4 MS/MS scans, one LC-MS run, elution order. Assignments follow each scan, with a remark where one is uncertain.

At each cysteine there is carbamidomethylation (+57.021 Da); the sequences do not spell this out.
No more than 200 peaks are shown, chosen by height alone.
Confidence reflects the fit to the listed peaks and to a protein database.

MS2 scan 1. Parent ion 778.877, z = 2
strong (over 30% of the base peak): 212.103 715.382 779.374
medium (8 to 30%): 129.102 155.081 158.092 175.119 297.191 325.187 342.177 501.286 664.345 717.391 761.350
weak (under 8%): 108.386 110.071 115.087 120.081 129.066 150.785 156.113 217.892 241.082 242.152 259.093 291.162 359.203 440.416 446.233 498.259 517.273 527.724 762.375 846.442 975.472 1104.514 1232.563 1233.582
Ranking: {"PGGLQEEESLASPSR": "very high"}
Monoisotopic mass: 1555.7478 Da
Observed mass: 1555.739 Da
Annotated peaks:
212.10: b3
297.19: a4
175.12: y1
155.08: b2
342.18: y3-NH3
325.19: b4
717.39: y7
158.09: y1-NH3
1104.51: y10
359.20: y3
517.27: y5
1232.56: y11
446.23: y4
241.08: int(EE-H2O)
259.09: int(EE)
975.47: y9
242.15: int(LQ)

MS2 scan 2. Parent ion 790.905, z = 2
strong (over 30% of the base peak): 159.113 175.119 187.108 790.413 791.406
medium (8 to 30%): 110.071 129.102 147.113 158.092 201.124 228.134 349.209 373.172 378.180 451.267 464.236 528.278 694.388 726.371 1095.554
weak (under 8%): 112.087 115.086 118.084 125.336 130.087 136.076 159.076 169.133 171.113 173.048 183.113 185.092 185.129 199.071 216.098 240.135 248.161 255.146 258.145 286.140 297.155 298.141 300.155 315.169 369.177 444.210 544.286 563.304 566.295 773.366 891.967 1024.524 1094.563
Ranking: {"SVADLANTN(+0.98)KDYLR": "low", "SVADLAN(+0.98)TNKDYLR": "low"}
The site of the modification is ambiguous.
Observed mass: 1579.795 Da
Annotated peaks, taking the likeliest candidate:
159.11: a2
175.12: y1
187.11: b2
451.27: y3
158.09: y1-NH3
694.39: y5
373.17: b4
1095.55: y9
136.08: Y immonium
112.09: R-NH3 immonium
566.30: y4
216.10: int(NT)
258.15: b3
240.14: b3-H2O
286.14: int(VAD)
185.13: int(LA)
171.11: int(VA)
300.16: int(ADL)

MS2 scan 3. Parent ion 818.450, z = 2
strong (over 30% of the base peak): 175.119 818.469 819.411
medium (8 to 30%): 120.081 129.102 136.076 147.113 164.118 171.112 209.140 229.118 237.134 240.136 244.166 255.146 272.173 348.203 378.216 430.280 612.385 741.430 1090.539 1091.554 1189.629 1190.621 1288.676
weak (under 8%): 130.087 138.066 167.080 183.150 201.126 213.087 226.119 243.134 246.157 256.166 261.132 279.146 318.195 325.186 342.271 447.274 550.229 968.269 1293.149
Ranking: {"PIHVVAYDEPGAVIR": "high"}
Monoisotopic mass: 1634.8780 Da
Observed mass: 1634.885 Da
Annotated peaks:
175.12: y1
348.20: b3
1189.63: y11
612.39: y6
741.43: y7
136.08: Y immonium
1090.54: y10
1288.68: y12
447.27: b4
325.19: int(PGAV)
226.12: int(PGA)
183.15: a2

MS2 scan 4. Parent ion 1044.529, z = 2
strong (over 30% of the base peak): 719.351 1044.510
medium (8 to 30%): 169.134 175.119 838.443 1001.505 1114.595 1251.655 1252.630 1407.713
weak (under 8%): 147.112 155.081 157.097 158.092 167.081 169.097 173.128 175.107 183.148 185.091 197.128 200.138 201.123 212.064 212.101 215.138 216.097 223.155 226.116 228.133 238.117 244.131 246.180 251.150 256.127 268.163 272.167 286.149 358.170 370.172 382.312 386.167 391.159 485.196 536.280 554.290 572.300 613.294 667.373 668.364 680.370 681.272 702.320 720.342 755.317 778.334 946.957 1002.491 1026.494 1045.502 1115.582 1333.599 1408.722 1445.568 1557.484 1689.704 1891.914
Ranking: {"PVPSANDGVHLYGTSFATVR": "high"}
Monoisotopic mass: 2087.0436 Da
Observed mass: 2087.043 Da
Annotated peaks:
175.12: y1
1251.66: y11
1001.51: y9
169.13: a2
1114.60: y10
838.44: y8
1407.71: y13
197.13: b2
238.12: int(PSA-H2O)
485.20: int(PSAND)
370.17: int(PSAN)
158.09: y1-NH3
1408.72: y13 iso1
1891.91: y18
720.34: b8-H2O
680.37: y6
386.17: int(NDGV)
256.13: int(PSA)

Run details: Organism(s): Chlamydomonas reinhardtii. The study characterises the ciliary glycocalyx of Chlamydomonas reinhardtii, whose main component is the mucin-like glycoprotein FMG1B, using cryo-EM, cryo-ET and proteomics, and compares wild type with fmg1b and fmg1a-fmg1b mutants. The runs deposited here are in-source CID LC-MS/MS analyses of isolated cilia from the wild-type strain, used to identify N-glycosites of FMG1B. The peptides result from digestion with trypsin. The measurements used Q Exactive HF as the mass spectrometer and HCD for fragmentation.